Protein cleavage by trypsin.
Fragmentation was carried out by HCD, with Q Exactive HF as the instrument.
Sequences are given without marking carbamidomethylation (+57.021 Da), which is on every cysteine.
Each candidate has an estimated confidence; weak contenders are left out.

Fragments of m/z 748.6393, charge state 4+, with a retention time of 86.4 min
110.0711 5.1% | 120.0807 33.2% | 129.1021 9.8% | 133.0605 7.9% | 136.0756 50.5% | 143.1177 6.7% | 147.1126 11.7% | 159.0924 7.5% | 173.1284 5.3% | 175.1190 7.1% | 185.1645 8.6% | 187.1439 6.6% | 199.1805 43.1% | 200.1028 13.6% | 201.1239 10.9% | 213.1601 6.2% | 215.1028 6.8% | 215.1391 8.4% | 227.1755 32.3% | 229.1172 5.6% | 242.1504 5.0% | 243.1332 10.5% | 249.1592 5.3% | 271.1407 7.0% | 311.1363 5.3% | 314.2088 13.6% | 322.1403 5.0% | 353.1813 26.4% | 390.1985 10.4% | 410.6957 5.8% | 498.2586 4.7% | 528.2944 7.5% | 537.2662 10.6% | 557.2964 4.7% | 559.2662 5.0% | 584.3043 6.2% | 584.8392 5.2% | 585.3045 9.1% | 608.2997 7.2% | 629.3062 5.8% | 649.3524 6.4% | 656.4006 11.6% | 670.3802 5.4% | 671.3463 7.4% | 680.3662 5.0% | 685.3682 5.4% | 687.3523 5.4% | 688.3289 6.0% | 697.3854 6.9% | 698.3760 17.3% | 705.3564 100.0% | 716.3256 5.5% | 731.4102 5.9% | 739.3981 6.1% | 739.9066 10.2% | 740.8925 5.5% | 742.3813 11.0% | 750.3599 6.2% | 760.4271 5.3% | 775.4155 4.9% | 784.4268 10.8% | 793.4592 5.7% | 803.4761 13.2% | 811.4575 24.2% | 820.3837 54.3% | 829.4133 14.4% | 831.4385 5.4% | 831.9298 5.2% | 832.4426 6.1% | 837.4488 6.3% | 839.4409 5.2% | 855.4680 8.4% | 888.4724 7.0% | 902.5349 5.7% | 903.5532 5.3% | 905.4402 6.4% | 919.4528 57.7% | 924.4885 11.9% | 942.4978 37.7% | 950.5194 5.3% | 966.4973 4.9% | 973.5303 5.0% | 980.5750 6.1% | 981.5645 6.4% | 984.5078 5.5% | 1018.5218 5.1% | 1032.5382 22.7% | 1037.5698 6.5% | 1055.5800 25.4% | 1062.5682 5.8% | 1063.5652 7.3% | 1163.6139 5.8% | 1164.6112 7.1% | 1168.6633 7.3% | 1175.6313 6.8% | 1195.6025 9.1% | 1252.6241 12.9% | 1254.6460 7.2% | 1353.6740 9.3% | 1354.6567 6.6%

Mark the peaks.
y1 +K = 147.11; y3 +NE = 390.20; y4 +F = 537.27; y5 +A = 608.30; y6 +P = 705.36; y6++ = 353.18; y7 +D = 820.38; y7++ = 410.70; y8 +V = 919.45; y9 +I = 1032.54; y10 +Y = 1195.60; y11 +G = 1252.62; y12 +T = 1353.67; b2 +LL = 227.18; b3 +S = 314.21; b7 = 698.38; b8 +L = 811.46; b9 +M = 942.50; b10 +L = 1055.58; b11 +L = 1168.66; y1-H2O = 129.10; y6-H2O = 687.35; y6-NH3 = 688.33; b7-H2O = 680.37; b9-H2O = 924.49; b10-H2O = 1037.57; a2 = 199.18; a7 = 670.38; int(LS-CO) = 173.13; int(IV-CO) = 185.16; int(AQ) = 200.10; int(LS) = 201.12; int(IV) = 213.16; int(VD) = 215.10; int(LE-CO) = 215.14; int(LE) = 243.13; int(AQA) = 271.14; int(TGY) = 322.14; int(PESAL) = 498.26; immonium F = 120.08; immonium Y = 136.08

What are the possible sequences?
LLSPESALMLLEAQAATGYIVDPAFNEK
Posterior probability: 99%
Not ruled out: n/a

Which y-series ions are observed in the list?
y1, y3, y4, y5, y6, y7, y8, y9, y10, y11 and y12.

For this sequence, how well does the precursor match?
We calculate m/z 748.6400, so the error is -1.0 ppm.

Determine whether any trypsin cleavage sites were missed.
There are none.

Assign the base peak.
The signal at m/z 705.3564 corresponds to y6, namely the last 6 residues (PAFNEK), charge 1+.